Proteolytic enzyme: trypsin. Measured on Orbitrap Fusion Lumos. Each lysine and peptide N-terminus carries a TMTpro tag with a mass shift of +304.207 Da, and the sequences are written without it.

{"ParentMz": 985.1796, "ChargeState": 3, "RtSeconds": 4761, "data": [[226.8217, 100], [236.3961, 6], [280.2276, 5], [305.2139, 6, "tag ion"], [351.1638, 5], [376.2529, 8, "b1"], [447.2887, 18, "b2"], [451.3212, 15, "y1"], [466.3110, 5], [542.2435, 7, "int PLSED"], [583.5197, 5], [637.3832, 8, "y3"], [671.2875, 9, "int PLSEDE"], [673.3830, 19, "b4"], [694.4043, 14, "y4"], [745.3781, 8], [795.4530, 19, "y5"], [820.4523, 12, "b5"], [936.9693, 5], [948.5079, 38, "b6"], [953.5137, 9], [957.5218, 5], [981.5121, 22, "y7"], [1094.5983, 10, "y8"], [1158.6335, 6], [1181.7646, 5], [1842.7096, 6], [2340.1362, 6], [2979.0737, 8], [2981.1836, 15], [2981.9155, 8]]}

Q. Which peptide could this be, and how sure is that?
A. AAPEFQPLSEDELQLGETGGEK (prob. 0.99)

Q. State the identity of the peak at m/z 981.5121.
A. m/z 981.5121 corresponds to y7, i.e. the last 7 residues (GETGGEK), charge 1+.

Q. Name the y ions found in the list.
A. y1, y3, y4, y5, y7 and y8.

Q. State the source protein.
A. Uncharacterized protein (Bd1937, Q6MLR9), residues 238 to 259.